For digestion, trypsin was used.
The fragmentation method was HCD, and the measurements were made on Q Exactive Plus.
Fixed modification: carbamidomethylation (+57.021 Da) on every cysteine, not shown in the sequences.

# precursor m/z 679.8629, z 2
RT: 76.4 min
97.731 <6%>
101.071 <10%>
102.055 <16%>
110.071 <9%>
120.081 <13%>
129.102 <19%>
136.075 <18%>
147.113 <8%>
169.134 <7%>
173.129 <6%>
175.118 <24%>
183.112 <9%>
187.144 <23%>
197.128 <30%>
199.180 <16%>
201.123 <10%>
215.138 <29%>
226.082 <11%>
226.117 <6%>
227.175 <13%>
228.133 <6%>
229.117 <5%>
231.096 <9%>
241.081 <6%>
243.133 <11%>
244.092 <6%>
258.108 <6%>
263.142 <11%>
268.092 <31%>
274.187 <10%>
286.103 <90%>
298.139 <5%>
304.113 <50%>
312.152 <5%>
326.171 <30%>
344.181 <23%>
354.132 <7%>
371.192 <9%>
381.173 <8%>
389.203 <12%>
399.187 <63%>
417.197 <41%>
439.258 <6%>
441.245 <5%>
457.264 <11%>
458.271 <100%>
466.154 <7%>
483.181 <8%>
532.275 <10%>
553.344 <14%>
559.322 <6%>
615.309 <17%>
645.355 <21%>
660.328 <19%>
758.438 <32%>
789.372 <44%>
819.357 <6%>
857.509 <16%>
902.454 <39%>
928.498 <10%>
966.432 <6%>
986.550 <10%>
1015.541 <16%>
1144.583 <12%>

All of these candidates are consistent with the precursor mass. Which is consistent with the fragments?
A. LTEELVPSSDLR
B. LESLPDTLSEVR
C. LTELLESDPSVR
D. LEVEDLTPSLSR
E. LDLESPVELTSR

C
Compare the matched b and y ions: 5 for A, 3 for B, 11 for C, 3 for D and 2 for E.

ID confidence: 0.99
Identified fragments: imm. E at 102.055, y1 at 175.118, a2 at 187.144, b2-H2O at 197.128, b2 at 215.138, y2 at 274.187, b3-H2O at 326.171, b3 at 344.181, internal DPSV at 399.187, b4-H2O at 439.258, y4-NH3 at 441.245, b4 at 457.264, y4 at 458.271, y6 at 660.328, y7 at 789.372, y8 at 902.454, y9 at 1015.541, y10 at 1144.583